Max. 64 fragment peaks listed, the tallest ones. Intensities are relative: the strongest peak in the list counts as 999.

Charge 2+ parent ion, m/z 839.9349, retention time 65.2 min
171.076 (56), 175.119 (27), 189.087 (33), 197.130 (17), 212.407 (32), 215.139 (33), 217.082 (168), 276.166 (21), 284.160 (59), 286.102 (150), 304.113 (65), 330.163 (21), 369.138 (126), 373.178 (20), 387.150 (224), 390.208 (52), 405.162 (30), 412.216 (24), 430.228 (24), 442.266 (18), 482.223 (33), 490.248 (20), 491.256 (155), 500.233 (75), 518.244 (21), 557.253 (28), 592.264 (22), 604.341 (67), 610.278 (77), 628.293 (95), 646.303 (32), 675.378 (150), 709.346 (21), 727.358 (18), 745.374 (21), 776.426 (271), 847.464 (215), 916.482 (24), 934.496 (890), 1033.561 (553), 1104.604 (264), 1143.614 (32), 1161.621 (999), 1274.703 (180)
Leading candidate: TDSTLGAVSATAITNTR 0.99
Molecular formula: C68H119N21O28
Precursor mass error: +1.1 ppm
Matched intensity: 91%
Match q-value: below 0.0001
Source protein: Amidohydrolase (DC432_14890, A0A2T7VZK8)
Peak annotations:
171.076 56 ?
175.119 27 y1
189.087 33 a2
197.130 17 int(TL-H2O)
212.407 32 ?
215.139 33 int(TL)
217.082 168 b2
276.166 21 y2
284.160 59 ?
286.102 150 b3-H2O
304.113 65 b3
330.163 21 ?
369.138 126 ?
373.178 20 y3-NH3
387.150 224 b4-H2O
390.208 52 y3
405.162 30 b4
412.216 24 ?
430.228 24 int(ITNT)
442.266 18 ?
482.223 33 ?
490.248 20 a5
491.256 155 y4
500.233 75 b5-H2O
518.244 21 b5
557.253 28 b6-H2O
592.264 22 ?
604.341 67 y5
610.278 77 ?
628.293 95 b7-H2O
646.303 32 b7
675.378 150 y6
709.346 21 ?
727.358 18 b8-H2O
745.374 21 b8
776.426 271 y7
847.464 215 y8
916.482 24 y9-H2O
934.496 890 y9
1033.561 553 y10
1104.604 264 y11
1143.614 32 y12-H2O
1161.621 999 y12
1274.703 180 y13

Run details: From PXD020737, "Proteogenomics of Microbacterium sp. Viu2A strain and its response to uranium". In terms of species, the sample is from Microbacterium sp. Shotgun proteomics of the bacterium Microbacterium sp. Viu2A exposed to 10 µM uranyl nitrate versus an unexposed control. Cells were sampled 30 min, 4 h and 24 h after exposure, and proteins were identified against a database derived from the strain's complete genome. Sample details: strain: Viu2A. Peptides were generated by digestion with trypsin. The experiment used Q Exactive HF as its mass spectrometer.